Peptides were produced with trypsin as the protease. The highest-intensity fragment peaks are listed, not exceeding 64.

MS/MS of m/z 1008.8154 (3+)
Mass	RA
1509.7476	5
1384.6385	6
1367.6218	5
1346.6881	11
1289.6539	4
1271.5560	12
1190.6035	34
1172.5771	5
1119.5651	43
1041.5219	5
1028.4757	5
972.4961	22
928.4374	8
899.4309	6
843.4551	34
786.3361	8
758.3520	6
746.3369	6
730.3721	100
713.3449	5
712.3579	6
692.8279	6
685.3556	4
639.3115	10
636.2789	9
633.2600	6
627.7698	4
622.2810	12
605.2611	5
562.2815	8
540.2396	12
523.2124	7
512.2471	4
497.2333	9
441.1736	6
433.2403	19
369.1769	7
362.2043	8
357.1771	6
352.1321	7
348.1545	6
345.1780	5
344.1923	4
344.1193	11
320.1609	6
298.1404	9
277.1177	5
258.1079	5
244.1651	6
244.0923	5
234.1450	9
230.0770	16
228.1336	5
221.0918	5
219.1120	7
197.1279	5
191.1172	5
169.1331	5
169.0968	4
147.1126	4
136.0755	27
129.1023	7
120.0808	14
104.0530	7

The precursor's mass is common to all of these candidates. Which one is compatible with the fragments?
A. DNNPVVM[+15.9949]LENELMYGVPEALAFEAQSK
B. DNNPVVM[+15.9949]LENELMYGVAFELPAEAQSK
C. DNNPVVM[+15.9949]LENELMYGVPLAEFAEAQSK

Candidate B. b and y ions that find a matching peak: 19 for A, 22 for B and 19 for C.

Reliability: almost certain
Peak labels: Imm-M (104.0530), Imm-F (120.0808), y1-18 (129.1023), Imm-Y (136.0755), y1 (147.1126), internal PA (169.0968), internal PV-28 (169.1331), internal AF-28 (191.1172), internal PV (197.1279), internal AF (219.1120), internal YG (221.0918), internal GVA (228.1336), b2 (230.0770), y2 (234.1450), internal EN (244.0923), internal FE (277.1177), internal PAE (298.1404), internal YGV (320.1609), b3 (344.1193), y3-18 (344.1923), y3-17 (345.1780), internal AFE (348.1545), internal MYG (352.1321), y7-17^2 (357.1771), y3 (362.2043), internal PAEA (369.1769), y4 (433.2403), b4 (441.1736), internal PAEAQ (497.2333), a5 (512.2471), b5-17 (523.2124), b5 (540.2396), y5 (562.2815), b6-17 (622.2810), b6 (639.3115), internal PVVM[+15.9949]LE (685.3556), y7-18 (712.3579), y7-17 (713.3449), y7 (730.3721), a7 (758.3520), b7 (786.3361), y8 (843.4551), b8 (899.4309), y9 (972.4961), b9 (1028.4757), y10 (1119.5651), y11 (1190.6035), b11 (1271.5560), y13 (1346.6881), b12-17 (1367.6218), b12 (1384.6385), y14 (1509.7476)